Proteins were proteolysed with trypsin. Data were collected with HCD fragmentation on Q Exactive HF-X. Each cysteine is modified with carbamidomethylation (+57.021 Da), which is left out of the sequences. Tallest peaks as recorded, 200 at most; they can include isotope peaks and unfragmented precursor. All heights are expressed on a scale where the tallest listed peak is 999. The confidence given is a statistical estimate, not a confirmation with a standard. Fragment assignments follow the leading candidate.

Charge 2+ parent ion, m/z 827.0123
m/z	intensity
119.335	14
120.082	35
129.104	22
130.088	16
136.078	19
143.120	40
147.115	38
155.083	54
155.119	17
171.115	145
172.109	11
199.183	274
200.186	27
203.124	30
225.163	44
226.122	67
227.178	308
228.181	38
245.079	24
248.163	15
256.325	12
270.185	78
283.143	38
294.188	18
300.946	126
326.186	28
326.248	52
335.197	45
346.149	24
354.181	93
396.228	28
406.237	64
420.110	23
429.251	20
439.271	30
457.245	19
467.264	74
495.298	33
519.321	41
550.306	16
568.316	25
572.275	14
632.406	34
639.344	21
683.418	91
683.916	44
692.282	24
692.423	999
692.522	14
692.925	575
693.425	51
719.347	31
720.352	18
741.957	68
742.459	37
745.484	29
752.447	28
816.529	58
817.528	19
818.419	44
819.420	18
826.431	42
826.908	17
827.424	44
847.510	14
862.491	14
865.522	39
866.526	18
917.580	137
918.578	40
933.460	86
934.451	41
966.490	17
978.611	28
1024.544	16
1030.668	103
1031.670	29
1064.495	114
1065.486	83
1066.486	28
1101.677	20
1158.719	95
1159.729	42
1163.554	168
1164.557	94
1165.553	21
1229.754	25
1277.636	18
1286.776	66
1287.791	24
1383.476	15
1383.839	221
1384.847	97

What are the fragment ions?
y1 at 147.115 | y2 at 248.163 | y3 at 335.197 | y4 at 406.237 | y5 at 519.321 | y6 at 632.406 | y7 at 745.484 | y8 at 816.529 | y9 at 917.580 | y10 at 1030.668 | y12 at 1158.719 | y13 at 1229.754 | y14 at 1286.776 | y15 at 1383.839 | y15^2 at 692.423 | y16^2 at 741.957 | b2 at 171.115 | b3 at 270.185 | b6 at 495.298 | y1-H2O at 129.104 | y1-NH3 at 130.088 | y15-H2O^2 at 683.418 | a2 at 143.120 | int. PG at 155.083 | int. LL-CO at 199.183 | int. PGA at 226.122 | int. LL at 227.178 | int. PGAG at 283.143 | int. PGAGA at 354.181 | int. PGAGAL at 467.264 | int. LL-CO M+1 at 200.186 | int. LL M+1 at 228.181 | y15-H2O^2 M+1 at 683.916 | y15^2 M+1 at 692.925 | y15^2 M+2 at 693.425 | y16^2 M+1 at 742.459 | y8 M+1 at 817.528 | y9 M+1 at 918.578 | y10 M+1 at 1031.670 | y12 M+1 at 1159.729 | y15 M+1 at 1384.847

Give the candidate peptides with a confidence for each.
GLVPGAGALTALLIASTK - 99%